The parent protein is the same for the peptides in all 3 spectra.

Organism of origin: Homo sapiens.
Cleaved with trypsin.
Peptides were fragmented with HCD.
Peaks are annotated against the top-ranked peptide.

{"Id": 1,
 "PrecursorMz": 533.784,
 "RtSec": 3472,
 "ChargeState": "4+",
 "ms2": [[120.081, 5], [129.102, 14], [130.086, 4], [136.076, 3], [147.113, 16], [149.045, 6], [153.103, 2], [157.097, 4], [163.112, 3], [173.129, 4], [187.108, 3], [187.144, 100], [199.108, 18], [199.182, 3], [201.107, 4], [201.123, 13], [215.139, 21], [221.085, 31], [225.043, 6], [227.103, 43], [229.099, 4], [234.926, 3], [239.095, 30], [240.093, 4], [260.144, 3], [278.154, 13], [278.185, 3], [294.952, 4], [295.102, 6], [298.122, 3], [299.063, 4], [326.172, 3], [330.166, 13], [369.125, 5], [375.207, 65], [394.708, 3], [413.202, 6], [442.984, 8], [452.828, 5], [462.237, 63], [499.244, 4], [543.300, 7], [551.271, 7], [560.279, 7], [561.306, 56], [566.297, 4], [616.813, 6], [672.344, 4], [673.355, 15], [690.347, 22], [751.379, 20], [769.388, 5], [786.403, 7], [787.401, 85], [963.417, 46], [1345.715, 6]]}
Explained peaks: 147.113 is y1 +K; 278.154 is y2 +M; 375.207 is y3 +P; 462.237 is y4 +S; 561.306 is y5 +V; 690.347 is y6 +E; 787.401 is y7 +P; 215.139 is b2 +TL; 330.166 is b3 +N(+0.98); 560.279 is b10++; 616.813 is b11++ +L; 1345.715 is b12 +L; 673.355 is b12++; 786.403 is b14++ +PE; 129.102 is y1-H2O; 130.086 is y1-NH3; 260.144 is y2-H2O; 543.300 is y5-H2O; 672.344 is y6-H2O; 769.388 is y7-H2O; 551.271 is b10-H2O++; 187.144 is a2; 173.129 is int. IS-CO; 187.108 is int. VS; 199.108 is int. PE-CO; 201.107 is int. PM-CO; 201.123 is int. IS; 227.103 is int. PE; 229.099 is int. PM; 326.172 is int. PEV; 413.202 is int. PEVS
Shortlist: {"TLN(+0.98)ISHDLHSLLPEVSPMK": "very strong, 99%"}

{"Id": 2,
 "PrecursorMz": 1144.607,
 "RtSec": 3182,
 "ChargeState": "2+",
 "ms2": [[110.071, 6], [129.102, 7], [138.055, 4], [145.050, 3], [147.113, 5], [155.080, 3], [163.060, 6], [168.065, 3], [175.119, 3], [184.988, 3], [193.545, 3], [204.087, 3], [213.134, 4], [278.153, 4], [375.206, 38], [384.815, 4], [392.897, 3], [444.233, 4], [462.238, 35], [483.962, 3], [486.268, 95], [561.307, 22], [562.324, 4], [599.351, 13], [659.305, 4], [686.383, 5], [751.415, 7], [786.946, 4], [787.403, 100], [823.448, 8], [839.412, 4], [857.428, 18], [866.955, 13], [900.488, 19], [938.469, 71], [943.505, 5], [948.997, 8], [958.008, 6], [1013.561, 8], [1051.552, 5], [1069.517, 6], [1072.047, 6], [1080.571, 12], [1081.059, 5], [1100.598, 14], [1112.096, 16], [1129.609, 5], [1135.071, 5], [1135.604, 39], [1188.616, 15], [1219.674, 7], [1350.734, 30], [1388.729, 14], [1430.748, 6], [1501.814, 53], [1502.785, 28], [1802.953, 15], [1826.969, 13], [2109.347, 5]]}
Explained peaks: 147.113 is y1 +K; 278.153 is y2 +M; 375.206 is y3 +P; 462.238 is y4 +S; 561.307 is y5 +V; 787.403 is y7 +PE; 900.488 is y8 +L; 1013.561 is y9 +L; 1100.598 is y10 +S; 1350.734 is y12 +LH; 1802.953 is y16; 486.268 is b4; 599.351 is b5 +I; 686.383 is b6 +S; 823.448 is b7 +H; 938.469 is b8 +D; 1051.552 is b9 +L; 1188.616 is b10 +H; 1388.729 is b12 +SL; 1501.814 is b13 +L; 751.415 is b13++; 1826.969 is b16 +PEV; 129.102 is y1-H2O; 444.233 is y4-H2O; 948.997 is b17-NH3++; 1135.604 is prec-H2O++; 110.071 is immonium H
Shortlist: {"RTLN(+0.98)ISHDLHSLLPEVSPMK": "very strong, 99%"}

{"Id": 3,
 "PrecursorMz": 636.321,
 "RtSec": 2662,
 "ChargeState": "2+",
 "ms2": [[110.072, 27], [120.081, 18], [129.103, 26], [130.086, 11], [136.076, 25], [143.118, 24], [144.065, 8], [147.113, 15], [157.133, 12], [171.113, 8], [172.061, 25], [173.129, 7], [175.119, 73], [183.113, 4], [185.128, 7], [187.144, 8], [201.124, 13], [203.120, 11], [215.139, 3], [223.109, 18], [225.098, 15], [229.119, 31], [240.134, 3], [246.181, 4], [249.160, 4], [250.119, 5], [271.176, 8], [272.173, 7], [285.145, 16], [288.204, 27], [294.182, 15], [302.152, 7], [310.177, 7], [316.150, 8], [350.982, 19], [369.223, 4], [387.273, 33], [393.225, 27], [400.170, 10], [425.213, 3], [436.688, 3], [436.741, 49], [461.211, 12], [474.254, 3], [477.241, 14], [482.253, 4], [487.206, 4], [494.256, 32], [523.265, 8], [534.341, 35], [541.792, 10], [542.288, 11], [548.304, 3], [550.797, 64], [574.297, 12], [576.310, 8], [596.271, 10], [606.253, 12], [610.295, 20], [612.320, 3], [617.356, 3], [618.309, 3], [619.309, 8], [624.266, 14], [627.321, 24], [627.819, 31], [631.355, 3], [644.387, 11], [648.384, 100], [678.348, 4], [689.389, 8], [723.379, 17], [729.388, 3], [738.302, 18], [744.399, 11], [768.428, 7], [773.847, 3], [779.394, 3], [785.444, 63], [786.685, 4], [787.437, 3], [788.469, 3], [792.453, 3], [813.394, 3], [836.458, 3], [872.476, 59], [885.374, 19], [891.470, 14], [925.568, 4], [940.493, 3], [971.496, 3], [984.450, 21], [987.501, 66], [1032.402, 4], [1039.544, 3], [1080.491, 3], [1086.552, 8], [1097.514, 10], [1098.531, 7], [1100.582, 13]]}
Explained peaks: 175.119 is y1 +R; 288.204 is y2 +I; 387.273 is y3 +V; 534.341 is y4 +F; 648.384 is y5 +N; 785.444 is y6 +H; 393.225 is y6++; 872.476 is y7 +S; 436.741 is y7++; 987.501 is y8 +D; 494.256 is y8++; 1100.582 is y9 +I; 550.797 is y9++; 172.061 is b1 +(+42.01)-E; 285.145 is b2 +I; 400.170 is b3 +D; 487.206 is b4 +S; 624.266 is b5 +H; 738.302 is b6 +N; 885.374 is b7 +F; 984.450 is b8 +V; 271.176 is y2-NH3; 631.355 is y5-NH3; 541.792 is y9-H2O++; 542.288 is y9-NH3++; 606.253 is b5-H2O; 144.065 is a1; 596.271 is a5; 627.321 is prec-H2O++; 201.124 is int. ID-CO; 225.098 is int. SH; 229.119 is int. ID; 316.150 is int. IDS; 110.072 is immonium H; 120.081 is immonium F; 627.819 is prec-H2O++ M+1
Shortlist: {"(+42.01)-EIDSHNFVIR": "very strong, 99%"}

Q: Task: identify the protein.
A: CMP-N-acetylneuraminate-poly-alpha-2,8-sialyltransferase (ST8SIA4, Q92187).

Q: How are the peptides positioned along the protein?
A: RTLNISHDLHSLLPEVSPMK (116-135), TLNISHDLHSLLPEVSPMK (117-135), EIDSHNFVIR (159-168).

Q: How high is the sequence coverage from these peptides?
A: That is 30 of 359 residues, so 8%.